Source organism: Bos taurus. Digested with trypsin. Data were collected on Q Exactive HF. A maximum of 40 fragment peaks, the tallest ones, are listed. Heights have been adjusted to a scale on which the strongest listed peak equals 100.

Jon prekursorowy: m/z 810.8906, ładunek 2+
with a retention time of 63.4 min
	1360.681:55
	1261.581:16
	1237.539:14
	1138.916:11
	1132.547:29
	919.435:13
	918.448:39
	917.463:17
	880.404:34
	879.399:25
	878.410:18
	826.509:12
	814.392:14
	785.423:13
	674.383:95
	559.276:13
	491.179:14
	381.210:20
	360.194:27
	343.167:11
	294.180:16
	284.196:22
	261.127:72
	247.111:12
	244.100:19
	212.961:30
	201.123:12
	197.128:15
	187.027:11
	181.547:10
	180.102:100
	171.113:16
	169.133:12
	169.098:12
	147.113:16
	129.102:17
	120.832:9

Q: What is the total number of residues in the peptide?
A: 14 residues long.

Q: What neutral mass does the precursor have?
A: Neutral mass: 1619.767 Da; formula: (m/z − 1.00728) × 2.

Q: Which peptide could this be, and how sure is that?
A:
* IM(ox)VEDVDEPPVFSK, 90%

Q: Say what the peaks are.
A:
y1-H2O	129.102
y1	147.113
b2-CH4SO	197.128
internal M(ox)V	247.111
b2	261.127
internal PPV	294.180
b3	360.194
y3	381.210
internal M(ox)VED	491.179
y6	674.383
y7-H2O	785.423
y8	918.448
y10	1132.547
y11	1261.581
y12	1360.681

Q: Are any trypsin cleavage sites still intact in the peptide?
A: Missed sites: 0.

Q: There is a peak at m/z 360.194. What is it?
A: m/z 360.194 = b3; the first 3 residues (IMV), charge 1+.